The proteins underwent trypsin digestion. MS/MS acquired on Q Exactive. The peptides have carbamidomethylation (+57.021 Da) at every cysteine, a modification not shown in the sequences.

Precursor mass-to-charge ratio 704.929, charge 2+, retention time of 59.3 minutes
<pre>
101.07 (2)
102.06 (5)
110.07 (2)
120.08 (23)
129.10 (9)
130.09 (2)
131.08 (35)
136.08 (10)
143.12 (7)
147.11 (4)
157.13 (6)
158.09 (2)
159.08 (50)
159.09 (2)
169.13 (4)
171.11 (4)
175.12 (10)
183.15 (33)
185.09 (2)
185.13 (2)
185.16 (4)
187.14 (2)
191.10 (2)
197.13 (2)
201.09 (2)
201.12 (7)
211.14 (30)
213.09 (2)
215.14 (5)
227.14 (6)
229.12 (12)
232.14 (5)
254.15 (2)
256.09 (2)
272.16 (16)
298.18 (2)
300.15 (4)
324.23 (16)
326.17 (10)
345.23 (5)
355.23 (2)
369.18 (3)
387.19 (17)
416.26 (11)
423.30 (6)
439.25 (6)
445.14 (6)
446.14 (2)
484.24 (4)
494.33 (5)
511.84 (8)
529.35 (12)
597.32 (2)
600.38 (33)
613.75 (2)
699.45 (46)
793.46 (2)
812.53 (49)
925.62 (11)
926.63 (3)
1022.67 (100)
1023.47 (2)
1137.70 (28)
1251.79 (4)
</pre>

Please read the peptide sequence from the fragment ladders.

The precursor is at m/z 704.929, its charge is 2+, and its neutral mass is 1407.843 Da.

Starting from water plus a proton (19.018), the y series reads from the C-terminus:
y1 175.12: +156.10 = R
y2 232.14: +57.02 = G
y3 345.23: +113.09 = L/I
y4 416.26: +71.03 = A
y5 529.35: +113.09 = L/I
y6 600.38: +71.03 = A
y7 699.45: +99.07 = V
y8 812.53: +113.08 = L/I
y9 925.62: +113.09 = L/I
y10 1022.67: +97.05 = P
y11 1137.70: +115.03 = D
Last y ion to MH+: 271.15 = a gap that this step does not resolve

With a proton (1.007) as the starting point, the b ladder from the N-terminus reads:
b2 159.08: +158.07 = a gap that could be A + S, or G + T
b3 272.16: +113.08 = L/I
b4 387.19: +115.03 = D
b5 484.24: +97.05 = P
b6 597.32: +113.08 = L/I

Putting the steps together: [gap 158.07]LDPLLVALALGR. This is not a full sequence. Leu and Ile weigh the same, so both are written L.

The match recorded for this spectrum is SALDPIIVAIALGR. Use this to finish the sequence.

SA accounts for the 158.07 gap (calc. 158.069).
Calculated mass 1407.845 Da; observed 1407.843 Da.

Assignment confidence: secure, 99%
Peak identities: 175.12 y1 +R; 232.14 y2 +G; 345.23 y3 +L; 416.26 y4 +A; 529.35 y5 +I; 600.38 y6 +A; 699.45 y7 +V; 812.53 y8 +I; 925.62 y9 +I; 1022.67 y10 +P; 511.84 y10(2+); 1137.70 y11 +D; 159.08 b2 +SA; 272.16 b3 +L; 387.19 b4 +D; 484.24 b5 +P; 597.32 b6 +I; 158.09 y1-NH3; 254.15 b3-H2O; 369.18 b4-H2O; 131.08 a2; 143.12 VA-CO internal; 157.13 AL-CO internal; 171.11 VA internal; 183.15 PI-CO internal; 185.09 DP-CO internal; 185.13 AL internal; 201.12 LD-CO internal; 211.14 PI internal; 213.09 DP internal; 229.12 LD internal; 300.15 ALD internal; 324.23 PII internal; 326.17 LDP internal; 355.23 VAIA internal; 423.30 PIIV internal; 439.25 LDPI internal; 494.33 PIIVA internal